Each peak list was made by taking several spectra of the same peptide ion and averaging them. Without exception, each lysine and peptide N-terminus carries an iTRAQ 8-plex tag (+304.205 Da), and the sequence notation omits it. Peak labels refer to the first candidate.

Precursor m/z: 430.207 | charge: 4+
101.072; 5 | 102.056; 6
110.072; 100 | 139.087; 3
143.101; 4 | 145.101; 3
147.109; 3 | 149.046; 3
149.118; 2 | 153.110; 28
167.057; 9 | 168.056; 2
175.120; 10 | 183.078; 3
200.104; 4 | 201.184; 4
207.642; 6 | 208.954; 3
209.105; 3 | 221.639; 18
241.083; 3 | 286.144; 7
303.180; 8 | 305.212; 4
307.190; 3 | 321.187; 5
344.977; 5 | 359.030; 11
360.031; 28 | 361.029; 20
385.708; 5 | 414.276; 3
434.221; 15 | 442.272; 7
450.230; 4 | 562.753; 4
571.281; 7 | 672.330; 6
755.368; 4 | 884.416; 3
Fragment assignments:
imm(Q) 101.072
imm(E) 102.056
imm(H) 110.072
y1+ 175.120
int AQ 200.104
b1++ 221.639
y4++ 286.144
y2+ 303.180
whole tag 305.212
b3++ 321.187
b4++ 385.708
a1+ 414.276
y3+ 434.221
b1+ 442.272
b5++ 450.230
y4+ 571.281
y5+ 672.330
y6-CH4SO+ 755.368
y7-CH4SO+ 884.416
Proposed peptide: HAQEEM(+15.99)THMQR
Confidence in the match: confident
Other contenders: none in contention
Monoisotopic mass: 1716.7979 Da
Bonds covered: 9 of 10
From protein: Bacterial non-heme ferritin (ftnA, P0A998)
Location: 46-56
Species: Escherichia coli
Order not fixed by the main ion series: A2-Q3

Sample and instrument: The sample comes from Escherichia coli. The fragments were produced by HCD.